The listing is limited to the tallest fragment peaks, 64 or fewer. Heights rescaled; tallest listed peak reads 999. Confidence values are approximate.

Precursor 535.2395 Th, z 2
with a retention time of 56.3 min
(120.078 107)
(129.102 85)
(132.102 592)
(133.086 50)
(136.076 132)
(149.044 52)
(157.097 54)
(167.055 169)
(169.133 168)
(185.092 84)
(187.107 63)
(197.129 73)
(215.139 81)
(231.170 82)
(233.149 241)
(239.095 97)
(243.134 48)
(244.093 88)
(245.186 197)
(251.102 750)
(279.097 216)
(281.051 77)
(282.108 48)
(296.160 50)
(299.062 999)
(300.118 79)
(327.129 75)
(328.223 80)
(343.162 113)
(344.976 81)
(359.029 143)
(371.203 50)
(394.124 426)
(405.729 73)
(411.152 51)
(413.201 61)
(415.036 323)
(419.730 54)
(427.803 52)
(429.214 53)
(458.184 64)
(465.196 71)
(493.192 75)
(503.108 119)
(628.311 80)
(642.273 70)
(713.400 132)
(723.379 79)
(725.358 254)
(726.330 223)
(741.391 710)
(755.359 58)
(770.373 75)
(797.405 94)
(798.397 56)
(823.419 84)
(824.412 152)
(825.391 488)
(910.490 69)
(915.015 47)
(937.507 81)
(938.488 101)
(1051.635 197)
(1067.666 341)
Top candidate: DYDVQDTTL
How sure: almost certain
Molecular formula: C45H68N10O20; From protein: Probable ATP-dependent RNA helicase DHX40 (DHX40, Q8IX18); Precursor neutral mass: 1068.464 Da
Peaks accounted for: {"a2+": 251.102, "y1+": 132.102, "b3+": 394.124, "y2+": 233.149, "b2+": 279.097, "immonium Y": 136.076, "int(DVQ)": 343.162, "y2-H2O+": 215.139, "b4+": 493.192, "a4+": 465.196, "int(DVQD)": 458.184}

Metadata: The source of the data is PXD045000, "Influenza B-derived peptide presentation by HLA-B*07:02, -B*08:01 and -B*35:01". Sample: Homo sapiens. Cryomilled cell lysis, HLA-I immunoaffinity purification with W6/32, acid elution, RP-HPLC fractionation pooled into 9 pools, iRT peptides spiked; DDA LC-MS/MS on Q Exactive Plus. The sample: strain: C1R.B*07:02; material: B-lymphoblastoid cells; genotype: transfected with HLA-B*07:02; treatment: uninfected; extract: HLA class I peptides immunopurified with W6/32 antibody; fraction: pool 3. The spectra come from peptides that were not subjected to protease digestion.